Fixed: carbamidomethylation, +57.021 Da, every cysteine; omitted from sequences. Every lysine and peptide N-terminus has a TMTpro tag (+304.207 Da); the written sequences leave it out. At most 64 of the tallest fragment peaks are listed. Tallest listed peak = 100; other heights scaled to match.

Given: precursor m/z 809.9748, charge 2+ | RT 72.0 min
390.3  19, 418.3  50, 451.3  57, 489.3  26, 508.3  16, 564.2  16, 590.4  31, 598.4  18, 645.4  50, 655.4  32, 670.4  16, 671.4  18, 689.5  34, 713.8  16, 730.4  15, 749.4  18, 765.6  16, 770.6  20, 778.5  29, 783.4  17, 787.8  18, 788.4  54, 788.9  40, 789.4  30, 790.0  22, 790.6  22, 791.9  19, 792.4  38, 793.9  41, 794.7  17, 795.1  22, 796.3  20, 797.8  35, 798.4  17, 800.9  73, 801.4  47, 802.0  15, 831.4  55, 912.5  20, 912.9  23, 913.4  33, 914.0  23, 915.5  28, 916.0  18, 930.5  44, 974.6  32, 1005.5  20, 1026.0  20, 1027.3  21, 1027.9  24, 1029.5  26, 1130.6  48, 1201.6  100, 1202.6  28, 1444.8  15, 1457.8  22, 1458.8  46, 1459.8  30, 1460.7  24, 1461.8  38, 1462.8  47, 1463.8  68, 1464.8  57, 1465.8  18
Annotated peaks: 390.3 [a_1]; 418.3 [b_1]; 489.3 [b_2]; 590.4 [b_3]; 645.4 [y_6]; 671.4 [b_4-H2O]; 689.5 [b_4]; 770.6 [b_5-H2O]; 788.4 [b_5]; 800.9 [prec-H2O²⁺]; 831.4 [y_8]; 912.5 [y_9-H2O]; 930.5 [y_9]; 974.6 [b_7]; 1029.5 [y_10]; 1130.6 [y_11]; 1201.6 [y_12]; 1202.6 [y_12 13C]; 1444.8 [b_12]
Putative peptide: LATVVGENGSVLR - 99%
Theoretical neutral mass: 1617.9375 Da | Share of listed intensity explained: 38% | Source protein: Inner centromere protein (INCENP, Q9NQS7) | Position in protein: 110-122 | Observed mass: 1617.935 Da | Order not shown by the fragments: G6-E7, N8-L12

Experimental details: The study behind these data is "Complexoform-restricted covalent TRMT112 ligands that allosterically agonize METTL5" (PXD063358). Sample organism: Homo sapiens. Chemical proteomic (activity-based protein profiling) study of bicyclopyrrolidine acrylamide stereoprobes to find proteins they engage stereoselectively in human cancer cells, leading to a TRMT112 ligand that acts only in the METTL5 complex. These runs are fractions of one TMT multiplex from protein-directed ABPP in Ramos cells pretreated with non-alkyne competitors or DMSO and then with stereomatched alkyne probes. The peptides come from proteins digested with trypsin. Fragmented by CID. Expect fragment mass errors of up to 0.5 m/z.